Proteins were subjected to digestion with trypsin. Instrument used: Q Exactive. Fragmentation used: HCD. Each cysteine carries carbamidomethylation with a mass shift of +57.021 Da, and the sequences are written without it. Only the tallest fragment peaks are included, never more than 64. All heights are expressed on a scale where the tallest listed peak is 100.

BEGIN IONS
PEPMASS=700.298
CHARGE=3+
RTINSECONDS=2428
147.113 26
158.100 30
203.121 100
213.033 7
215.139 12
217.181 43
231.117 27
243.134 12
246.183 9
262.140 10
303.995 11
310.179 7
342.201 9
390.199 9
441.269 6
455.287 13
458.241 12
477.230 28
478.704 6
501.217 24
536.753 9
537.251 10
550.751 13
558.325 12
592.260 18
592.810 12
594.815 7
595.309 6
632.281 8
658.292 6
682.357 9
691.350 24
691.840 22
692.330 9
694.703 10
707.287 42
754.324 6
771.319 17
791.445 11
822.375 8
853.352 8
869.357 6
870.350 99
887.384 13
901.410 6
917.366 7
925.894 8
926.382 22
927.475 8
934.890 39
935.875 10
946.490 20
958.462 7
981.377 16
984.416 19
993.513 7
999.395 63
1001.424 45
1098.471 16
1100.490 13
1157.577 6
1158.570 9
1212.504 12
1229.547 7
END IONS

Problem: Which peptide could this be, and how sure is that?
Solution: MVNNGHSFNVEYDDSQDK [firm]

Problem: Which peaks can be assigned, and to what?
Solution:
- 147.113: y1
- 262.140: y2
- 390.199: y3
- 477.230: y4
- 592.260: y5
- 707.287: y6
- 870.350: y7
- 999.395: y8
- 1098.471: y9
- 1212.504: y10
- 934.890: y16^2
- 984.416: y17^2
- 231.117: b2
- 887.384: b8
- 1001.424: b9
- 501.217: b9^2
- 1100.490: b10
- 550.751: b10^2
- 1229.547: b11
- 754.324: b13^2
- 981.377: y8-18
- 925.894: y16-18^2
- 926.382: y16-17^2
- 203.121: a2

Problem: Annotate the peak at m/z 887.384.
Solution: You are looking at b8 at m/z 887.384, which corresponds to the first 8 residues (MVNNGHSF), charge 1+.